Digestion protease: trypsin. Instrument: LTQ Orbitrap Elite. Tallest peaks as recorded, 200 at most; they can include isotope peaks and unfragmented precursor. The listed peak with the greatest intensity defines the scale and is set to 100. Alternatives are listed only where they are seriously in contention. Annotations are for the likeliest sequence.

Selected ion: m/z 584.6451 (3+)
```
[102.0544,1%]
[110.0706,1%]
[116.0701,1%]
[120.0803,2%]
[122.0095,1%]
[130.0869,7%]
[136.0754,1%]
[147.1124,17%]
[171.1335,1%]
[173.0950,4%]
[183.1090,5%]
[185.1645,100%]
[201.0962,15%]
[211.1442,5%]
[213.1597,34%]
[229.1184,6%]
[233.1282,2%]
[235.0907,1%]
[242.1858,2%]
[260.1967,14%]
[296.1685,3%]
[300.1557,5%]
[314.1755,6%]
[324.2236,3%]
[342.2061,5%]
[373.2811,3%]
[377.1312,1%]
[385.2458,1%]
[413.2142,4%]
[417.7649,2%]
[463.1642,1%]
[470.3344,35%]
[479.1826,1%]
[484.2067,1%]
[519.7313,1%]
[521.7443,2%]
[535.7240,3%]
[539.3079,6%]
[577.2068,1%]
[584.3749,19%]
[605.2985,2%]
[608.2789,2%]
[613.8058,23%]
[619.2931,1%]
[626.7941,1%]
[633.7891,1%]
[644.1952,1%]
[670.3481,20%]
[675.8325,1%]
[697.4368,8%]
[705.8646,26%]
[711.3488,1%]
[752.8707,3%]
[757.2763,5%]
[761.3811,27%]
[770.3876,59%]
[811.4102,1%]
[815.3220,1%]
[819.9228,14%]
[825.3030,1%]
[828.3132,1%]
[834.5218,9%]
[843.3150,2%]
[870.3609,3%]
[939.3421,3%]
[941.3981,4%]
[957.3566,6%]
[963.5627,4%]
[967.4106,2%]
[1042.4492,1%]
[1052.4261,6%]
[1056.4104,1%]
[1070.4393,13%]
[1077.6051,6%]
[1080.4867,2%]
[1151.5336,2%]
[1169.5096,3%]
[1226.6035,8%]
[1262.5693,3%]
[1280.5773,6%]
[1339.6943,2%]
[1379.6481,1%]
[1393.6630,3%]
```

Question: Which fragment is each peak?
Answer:
147.11	y1
260.20	y2
373.28	y3
470.33	y4
834.52	y7
417.76	y7++
963.56	y8
1077.61	y9
539.31	y9++
1226.60	y10
613.81	y10++
1339.69	y11
670.35	y11++
705.86	y12++
770.39	y13++
819.92	y14++
213.16	b2
342.21	b3
1169.51	b10
1379.65	b12
130.09	y1-NH3
242.19	y2-H2O
605.30	y10-NH3++
761.38	y13-H2O++
811.41	y14-NH3++
185.16	a2
211.14	int IP
229.12	int VE
300.16	int VEA
377.13	int LC(+45.99)N
102.05	imm(E)
110.07	imm(H)

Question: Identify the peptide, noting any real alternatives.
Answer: LVEALC(+45.99)NEHNIPLIK
Reliability: 0.99